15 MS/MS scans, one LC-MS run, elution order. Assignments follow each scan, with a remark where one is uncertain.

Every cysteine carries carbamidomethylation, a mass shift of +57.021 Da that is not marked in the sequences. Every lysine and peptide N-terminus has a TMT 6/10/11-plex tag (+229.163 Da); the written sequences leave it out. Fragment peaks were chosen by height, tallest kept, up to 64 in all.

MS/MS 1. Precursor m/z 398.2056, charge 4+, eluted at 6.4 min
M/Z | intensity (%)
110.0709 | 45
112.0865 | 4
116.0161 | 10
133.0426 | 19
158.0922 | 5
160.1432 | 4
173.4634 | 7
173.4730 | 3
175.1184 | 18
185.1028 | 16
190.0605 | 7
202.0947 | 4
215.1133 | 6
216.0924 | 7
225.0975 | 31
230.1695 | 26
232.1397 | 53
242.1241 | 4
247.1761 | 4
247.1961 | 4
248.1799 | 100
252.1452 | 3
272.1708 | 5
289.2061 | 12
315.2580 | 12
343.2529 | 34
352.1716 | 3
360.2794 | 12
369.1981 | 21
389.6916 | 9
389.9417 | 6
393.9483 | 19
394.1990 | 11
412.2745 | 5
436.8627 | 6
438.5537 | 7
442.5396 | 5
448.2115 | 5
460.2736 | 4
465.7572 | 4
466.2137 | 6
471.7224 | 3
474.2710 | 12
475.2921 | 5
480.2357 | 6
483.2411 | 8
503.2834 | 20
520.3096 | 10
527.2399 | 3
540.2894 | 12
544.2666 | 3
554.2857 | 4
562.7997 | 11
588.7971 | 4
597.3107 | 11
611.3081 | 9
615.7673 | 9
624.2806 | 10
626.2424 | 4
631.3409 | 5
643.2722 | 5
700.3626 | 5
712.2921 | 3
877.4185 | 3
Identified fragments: no ion series assigned
Top hit: unassigned
Observed mass: 1588.793 Da

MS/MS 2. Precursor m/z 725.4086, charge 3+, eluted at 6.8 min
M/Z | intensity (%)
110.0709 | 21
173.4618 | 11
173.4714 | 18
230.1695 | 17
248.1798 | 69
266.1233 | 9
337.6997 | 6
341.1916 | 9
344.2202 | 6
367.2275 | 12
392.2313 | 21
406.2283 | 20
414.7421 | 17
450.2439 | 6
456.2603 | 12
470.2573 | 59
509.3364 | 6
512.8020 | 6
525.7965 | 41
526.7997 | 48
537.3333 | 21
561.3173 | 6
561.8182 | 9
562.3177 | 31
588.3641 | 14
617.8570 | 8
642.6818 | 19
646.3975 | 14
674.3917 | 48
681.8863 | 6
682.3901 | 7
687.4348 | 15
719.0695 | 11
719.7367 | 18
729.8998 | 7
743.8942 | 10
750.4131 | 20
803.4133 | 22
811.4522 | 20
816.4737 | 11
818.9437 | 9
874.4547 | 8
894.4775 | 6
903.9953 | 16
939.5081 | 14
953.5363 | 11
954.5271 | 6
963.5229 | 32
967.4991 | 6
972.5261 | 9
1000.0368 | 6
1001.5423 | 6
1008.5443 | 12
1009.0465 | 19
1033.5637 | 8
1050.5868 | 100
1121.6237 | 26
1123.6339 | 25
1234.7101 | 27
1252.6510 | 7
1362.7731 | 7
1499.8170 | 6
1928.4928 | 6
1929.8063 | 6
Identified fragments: no ion series assigned
Top hit: none found
Observed mass: 2173.204 Da

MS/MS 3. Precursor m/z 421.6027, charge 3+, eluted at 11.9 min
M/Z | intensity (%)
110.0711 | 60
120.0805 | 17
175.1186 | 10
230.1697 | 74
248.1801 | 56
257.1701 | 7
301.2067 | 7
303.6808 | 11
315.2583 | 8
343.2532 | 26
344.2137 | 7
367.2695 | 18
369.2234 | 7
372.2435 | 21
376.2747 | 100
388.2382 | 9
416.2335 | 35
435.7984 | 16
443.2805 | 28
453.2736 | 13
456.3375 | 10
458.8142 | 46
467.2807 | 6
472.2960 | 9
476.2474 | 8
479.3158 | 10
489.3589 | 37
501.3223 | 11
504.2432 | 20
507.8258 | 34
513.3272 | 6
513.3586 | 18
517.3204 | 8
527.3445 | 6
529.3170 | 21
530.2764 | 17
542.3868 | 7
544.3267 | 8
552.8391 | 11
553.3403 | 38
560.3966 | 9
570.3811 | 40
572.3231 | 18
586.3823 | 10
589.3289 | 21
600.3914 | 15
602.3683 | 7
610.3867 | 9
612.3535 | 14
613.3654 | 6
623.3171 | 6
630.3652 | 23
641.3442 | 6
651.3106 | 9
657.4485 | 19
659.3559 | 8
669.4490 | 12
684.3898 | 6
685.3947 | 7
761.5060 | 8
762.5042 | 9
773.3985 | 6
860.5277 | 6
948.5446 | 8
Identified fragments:
376.2747	y1 +K
489.3589	y2 +L
560.3966	y3 +A
657.4485	y4 +P
303.6808	b3(2+) +YGR
542.3868	y3-H2O
589.3289	b3-NH3
685.3947	b4-H2O
230.1697	intact tag
Top hit: YGRPALK
Confidence: high
Error: -3.9 ppm | Backbone bonds with an ion: 4 of 6 | Protein: Uncharacterized protein (CTHT_0000170, G0RXS0) | Observed mass: 1261.786 Da

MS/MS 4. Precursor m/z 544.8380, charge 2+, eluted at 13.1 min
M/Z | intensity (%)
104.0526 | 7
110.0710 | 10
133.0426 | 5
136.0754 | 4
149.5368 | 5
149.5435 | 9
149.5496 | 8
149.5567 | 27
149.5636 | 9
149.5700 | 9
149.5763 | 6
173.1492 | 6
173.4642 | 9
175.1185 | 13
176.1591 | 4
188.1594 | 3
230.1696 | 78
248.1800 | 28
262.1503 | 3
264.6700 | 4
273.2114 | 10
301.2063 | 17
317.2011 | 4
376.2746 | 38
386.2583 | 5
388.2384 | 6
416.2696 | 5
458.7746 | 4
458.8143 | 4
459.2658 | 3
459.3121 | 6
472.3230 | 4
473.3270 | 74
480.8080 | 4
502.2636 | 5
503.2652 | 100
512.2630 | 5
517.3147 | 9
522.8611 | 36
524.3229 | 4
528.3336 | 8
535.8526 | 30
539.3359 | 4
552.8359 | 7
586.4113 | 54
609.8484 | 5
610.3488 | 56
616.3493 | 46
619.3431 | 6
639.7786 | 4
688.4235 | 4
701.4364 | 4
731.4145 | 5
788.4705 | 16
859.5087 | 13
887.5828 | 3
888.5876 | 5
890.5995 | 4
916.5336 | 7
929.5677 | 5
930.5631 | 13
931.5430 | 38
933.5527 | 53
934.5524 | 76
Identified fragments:
175.1185	y1 +R
262.1503	y2 +S
701.4364	y6
788.4705	y7 +S
301.2063	b1 +A
388.2384	b2 +S
273.2114	a1
473.3270	a3
230.1696	intact tag
Top hit: ASLRGLSR
Confidence: very low
Observed mass: 1087.661 Da

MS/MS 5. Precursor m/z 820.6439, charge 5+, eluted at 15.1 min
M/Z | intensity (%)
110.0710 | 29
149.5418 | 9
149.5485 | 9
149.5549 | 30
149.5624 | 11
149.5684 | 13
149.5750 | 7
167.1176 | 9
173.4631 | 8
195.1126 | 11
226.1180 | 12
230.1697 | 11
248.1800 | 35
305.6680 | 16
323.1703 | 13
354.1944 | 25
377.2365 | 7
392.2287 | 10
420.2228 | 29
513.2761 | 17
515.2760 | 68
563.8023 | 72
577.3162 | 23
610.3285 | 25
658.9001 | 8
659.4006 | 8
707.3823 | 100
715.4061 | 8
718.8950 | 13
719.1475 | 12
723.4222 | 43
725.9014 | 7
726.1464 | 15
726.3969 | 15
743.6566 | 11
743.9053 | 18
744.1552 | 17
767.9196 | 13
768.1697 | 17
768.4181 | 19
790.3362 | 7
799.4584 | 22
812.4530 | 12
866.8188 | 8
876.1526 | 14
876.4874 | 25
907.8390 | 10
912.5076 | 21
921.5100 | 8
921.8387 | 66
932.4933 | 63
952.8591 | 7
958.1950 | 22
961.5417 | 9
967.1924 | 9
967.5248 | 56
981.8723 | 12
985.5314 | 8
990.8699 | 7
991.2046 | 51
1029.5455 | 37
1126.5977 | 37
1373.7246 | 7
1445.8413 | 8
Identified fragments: no ion series assigned
Top hit: unknown
Observed mass: 4098.183 Da

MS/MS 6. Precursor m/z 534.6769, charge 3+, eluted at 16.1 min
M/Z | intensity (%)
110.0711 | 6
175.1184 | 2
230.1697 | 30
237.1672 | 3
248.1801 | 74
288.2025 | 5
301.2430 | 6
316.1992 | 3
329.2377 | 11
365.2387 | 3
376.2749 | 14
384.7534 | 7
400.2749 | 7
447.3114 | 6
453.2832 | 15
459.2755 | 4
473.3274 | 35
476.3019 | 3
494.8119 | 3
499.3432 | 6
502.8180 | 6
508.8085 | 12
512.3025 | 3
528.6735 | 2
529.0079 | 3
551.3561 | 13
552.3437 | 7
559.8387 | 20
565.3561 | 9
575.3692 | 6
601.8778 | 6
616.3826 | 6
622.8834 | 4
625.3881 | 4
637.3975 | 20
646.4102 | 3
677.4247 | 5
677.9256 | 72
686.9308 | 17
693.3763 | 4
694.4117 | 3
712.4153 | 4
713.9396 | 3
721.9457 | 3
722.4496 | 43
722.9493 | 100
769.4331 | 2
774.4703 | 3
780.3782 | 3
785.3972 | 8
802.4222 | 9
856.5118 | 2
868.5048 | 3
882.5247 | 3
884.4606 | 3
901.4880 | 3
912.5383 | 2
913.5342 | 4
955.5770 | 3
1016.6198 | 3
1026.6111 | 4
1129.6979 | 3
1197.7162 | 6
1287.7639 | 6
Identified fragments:
376.2749	y1 +K
447.3114	y2 +A
551.3561	y6(2+)
601.8778	y7(2+) +T
400.2749	b2 +GL
473.3274	a3
528.6735	p-H2O(3+)
230.1697	intact tag
529.0079	p-H2O(3+) isotope
Top hit: GLTPAEKAK
Confidence: very low
Close rivals: LRALGEFLPK - very low
Observed mass: 1601.009 Da

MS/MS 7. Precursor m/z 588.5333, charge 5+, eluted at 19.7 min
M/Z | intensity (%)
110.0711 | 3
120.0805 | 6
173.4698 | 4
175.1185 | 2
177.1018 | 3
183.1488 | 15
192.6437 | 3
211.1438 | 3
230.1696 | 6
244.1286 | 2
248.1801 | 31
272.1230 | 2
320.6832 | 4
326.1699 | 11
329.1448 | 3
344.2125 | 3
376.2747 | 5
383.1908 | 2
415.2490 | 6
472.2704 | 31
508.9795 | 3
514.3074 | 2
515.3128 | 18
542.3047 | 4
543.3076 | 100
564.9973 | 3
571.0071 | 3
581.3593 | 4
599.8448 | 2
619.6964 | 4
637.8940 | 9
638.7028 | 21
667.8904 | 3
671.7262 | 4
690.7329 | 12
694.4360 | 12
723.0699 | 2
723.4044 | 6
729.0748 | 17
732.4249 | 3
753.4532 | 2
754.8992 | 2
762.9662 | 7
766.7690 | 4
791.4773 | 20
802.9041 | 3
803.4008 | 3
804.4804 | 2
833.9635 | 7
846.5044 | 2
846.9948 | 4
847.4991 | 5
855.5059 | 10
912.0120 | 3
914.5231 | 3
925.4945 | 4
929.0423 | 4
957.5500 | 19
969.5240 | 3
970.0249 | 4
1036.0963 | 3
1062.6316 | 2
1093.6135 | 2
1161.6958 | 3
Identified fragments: no ion series assigned
Top hit: none found
Observed mass: 2937.630 Da

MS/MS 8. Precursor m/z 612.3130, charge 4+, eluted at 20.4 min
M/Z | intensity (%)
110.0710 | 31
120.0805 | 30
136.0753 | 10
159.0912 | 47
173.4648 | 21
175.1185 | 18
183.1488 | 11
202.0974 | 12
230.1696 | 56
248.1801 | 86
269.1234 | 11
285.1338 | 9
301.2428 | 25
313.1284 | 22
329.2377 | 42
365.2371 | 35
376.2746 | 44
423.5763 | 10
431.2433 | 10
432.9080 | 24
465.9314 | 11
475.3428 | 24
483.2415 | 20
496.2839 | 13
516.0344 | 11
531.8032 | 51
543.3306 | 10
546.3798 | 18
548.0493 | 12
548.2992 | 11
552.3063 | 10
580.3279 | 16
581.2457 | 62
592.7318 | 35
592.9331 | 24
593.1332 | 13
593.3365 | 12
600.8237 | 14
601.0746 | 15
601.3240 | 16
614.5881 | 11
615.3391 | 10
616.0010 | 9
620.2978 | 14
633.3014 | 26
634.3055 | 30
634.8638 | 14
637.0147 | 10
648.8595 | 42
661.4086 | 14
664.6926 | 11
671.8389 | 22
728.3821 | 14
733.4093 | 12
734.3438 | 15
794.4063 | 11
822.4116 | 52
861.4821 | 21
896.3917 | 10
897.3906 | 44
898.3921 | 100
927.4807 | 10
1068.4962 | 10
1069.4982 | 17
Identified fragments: no ion series assigned
Top hit: unassigned
Observed mass: 2445.223 Da

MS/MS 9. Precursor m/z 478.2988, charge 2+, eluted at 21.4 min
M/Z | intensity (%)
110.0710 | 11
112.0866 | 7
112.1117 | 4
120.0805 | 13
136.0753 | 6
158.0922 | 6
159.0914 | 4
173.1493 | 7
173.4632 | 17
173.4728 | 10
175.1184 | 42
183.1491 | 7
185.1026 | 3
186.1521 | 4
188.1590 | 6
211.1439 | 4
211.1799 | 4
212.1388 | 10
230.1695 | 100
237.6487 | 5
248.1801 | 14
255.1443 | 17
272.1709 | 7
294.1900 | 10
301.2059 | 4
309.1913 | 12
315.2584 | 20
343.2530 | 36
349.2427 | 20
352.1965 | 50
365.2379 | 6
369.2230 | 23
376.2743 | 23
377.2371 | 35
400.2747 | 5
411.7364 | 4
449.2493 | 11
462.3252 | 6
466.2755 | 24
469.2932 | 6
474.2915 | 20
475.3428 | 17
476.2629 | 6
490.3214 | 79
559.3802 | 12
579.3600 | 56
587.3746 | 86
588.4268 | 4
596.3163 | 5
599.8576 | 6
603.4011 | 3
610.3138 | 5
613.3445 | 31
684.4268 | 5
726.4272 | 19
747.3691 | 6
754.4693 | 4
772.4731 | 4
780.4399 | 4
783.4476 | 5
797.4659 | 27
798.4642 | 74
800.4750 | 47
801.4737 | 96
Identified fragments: no ion series assigned
Top hit: no confident match
Observed mass: 954.583 Da

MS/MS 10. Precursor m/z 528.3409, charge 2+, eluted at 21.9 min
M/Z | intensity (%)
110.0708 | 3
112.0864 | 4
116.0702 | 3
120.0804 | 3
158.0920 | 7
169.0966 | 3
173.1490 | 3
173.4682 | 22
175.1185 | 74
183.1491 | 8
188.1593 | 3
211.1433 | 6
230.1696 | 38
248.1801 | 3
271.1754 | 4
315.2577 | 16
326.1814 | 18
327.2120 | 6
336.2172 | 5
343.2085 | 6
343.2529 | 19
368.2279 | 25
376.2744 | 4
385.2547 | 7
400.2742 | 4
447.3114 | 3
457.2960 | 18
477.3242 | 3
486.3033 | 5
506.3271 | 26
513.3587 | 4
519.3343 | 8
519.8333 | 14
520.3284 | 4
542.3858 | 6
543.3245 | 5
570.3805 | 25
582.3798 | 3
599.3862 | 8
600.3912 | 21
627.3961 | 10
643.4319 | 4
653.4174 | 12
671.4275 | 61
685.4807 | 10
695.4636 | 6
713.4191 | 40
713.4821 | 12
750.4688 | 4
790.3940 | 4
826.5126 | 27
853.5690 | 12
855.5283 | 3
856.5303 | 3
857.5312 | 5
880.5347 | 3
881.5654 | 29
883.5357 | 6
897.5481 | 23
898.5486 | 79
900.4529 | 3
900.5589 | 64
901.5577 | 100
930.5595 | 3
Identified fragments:
175.1185	y1 +R
343.2085	y3 +PA
543.3245	y5 +SI
343.2529	b1 +L
400.2742	b2 +G
513.3587	b3 +L
600.3912	b4 +S
881.5654	b7 +IPA
158.0920	y1-NH3
326.1814	y3-NH3
582.3798	b4-H2O
695.4636	b5-H2O
315.2577	a1
853.5690	a7
519.3343	p-H2O(2+)
519.8333	p-NH3(2+)
112.0864	immonium R-NH3
230.1696	intact tag
Top hit: LGLSIPAR
Confidence: moderate
Close rivals: LNLTPIR - very low
Observed mass: 1054.667 Da

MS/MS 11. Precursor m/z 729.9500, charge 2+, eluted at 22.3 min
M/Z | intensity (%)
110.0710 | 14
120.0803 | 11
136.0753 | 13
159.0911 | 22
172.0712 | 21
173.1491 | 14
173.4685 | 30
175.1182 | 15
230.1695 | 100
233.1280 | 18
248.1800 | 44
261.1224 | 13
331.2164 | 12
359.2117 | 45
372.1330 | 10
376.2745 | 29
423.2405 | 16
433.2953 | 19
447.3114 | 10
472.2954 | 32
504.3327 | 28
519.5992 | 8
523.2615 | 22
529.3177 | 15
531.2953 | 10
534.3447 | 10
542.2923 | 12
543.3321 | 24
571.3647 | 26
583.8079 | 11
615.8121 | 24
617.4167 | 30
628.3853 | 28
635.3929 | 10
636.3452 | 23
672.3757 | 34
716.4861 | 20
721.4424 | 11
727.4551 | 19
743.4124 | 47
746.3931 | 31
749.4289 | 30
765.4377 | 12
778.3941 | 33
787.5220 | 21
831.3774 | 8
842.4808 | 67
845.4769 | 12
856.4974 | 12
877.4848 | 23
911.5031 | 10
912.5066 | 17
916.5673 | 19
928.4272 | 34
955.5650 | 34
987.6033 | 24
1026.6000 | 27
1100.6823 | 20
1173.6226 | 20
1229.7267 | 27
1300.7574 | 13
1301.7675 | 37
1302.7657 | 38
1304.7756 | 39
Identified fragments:
376.2745	y1 +K
504.3327	y2 +Q
1100.6823	y8
359.2117	b1 +E
571.3647	b3 +VL
628.3853	b4 +G
727.4551	b5 +V
856.4974	b6 +E
955.5650	b7 +V
331.2164	a1
721.4424	p-NH3(2+)
230.1695	intact tag
Top hit: EVLGVEVQK
Confidence: moderate
Close rivals: ELVGVEVQK - very low
Observed mass: 1457.885 Da

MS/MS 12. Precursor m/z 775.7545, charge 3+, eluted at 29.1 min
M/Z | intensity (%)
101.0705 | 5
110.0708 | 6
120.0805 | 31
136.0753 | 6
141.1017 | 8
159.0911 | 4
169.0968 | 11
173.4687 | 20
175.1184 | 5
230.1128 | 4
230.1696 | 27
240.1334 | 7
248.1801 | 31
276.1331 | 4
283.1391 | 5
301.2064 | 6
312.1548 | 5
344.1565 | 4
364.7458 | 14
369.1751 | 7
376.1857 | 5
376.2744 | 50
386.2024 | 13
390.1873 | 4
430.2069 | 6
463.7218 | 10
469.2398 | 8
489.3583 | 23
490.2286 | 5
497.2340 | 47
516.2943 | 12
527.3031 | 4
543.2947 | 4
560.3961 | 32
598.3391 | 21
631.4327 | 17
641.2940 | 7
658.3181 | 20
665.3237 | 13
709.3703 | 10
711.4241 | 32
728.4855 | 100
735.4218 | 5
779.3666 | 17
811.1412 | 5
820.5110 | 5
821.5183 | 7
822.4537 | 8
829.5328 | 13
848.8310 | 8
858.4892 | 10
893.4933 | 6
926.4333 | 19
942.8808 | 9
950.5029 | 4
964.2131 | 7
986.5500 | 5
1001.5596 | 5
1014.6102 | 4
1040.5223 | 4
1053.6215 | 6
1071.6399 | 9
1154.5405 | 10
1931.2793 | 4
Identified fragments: no ion series assigned
Top hit: not identified
Observed mass: 2324.242 Da

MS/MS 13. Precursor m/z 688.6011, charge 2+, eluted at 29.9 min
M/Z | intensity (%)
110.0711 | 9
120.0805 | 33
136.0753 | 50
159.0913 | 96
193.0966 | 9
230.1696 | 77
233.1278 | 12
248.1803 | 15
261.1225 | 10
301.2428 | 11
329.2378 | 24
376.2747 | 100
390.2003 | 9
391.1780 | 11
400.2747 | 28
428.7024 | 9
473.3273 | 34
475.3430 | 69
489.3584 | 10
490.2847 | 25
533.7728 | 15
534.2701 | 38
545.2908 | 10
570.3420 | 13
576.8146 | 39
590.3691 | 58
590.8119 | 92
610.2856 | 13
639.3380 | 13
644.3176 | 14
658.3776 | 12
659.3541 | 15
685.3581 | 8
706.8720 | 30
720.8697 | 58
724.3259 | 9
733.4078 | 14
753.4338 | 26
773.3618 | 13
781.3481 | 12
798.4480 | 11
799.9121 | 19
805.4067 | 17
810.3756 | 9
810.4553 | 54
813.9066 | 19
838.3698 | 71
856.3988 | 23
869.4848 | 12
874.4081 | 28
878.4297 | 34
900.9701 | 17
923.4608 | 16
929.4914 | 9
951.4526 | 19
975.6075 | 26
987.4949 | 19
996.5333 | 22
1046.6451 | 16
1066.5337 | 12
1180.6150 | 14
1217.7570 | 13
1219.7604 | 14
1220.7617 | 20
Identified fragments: no ion series assigned
Top hit: none found
Observed mass: 1375.188 Da

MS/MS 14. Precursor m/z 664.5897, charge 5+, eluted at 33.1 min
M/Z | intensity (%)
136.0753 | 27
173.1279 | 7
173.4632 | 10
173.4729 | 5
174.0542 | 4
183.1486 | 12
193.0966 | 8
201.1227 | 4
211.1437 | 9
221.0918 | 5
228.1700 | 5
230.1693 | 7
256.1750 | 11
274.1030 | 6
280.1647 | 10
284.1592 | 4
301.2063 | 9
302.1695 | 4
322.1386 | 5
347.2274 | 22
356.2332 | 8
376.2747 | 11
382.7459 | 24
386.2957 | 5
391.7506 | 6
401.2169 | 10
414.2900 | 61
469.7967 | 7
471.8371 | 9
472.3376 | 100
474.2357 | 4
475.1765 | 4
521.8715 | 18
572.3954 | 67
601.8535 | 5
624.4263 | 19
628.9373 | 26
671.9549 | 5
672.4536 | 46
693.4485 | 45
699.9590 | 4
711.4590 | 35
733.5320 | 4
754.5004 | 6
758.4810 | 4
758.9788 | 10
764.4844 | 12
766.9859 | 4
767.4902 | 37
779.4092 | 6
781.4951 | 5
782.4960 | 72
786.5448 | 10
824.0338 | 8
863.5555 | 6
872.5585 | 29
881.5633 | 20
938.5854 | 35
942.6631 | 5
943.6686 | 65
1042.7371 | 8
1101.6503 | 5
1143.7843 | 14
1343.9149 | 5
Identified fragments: no ion series assigned
Top hit: none found
Observed mass: 3317.912 Da

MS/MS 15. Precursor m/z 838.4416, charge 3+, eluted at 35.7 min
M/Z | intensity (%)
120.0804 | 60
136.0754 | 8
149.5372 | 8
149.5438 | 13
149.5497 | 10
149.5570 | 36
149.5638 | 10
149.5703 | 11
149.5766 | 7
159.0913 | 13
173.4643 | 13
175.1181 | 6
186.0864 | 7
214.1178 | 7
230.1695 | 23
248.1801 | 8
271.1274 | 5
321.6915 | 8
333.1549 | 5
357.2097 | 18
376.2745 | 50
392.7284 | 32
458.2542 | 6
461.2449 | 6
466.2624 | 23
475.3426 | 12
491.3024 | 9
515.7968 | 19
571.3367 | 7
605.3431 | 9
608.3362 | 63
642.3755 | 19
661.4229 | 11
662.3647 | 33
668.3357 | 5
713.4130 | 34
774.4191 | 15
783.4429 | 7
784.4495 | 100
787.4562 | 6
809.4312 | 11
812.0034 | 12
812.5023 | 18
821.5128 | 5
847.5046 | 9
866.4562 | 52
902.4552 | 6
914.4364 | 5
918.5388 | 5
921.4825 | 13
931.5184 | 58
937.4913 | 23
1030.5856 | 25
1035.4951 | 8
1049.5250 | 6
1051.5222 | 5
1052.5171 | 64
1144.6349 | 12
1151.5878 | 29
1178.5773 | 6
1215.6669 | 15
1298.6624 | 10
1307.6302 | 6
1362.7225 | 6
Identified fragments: no ion series assigned
Top hit: no confident match
Observed mass: 2512.303 Da

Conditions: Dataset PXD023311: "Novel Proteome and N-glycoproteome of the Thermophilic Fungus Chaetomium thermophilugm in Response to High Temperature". The sample derives from Thermochaetoides thermophila. Experimental condition: strain: CGMCC 3.17990; material: mycelium; medium: CCM medium; time: 3 days growth; temperature: 30, 50 and 55 °C mixed in one TMT set; fraction: 17. Peptides were generated by digestion with trypsin. Measured on Q Exactive Plus (HCD).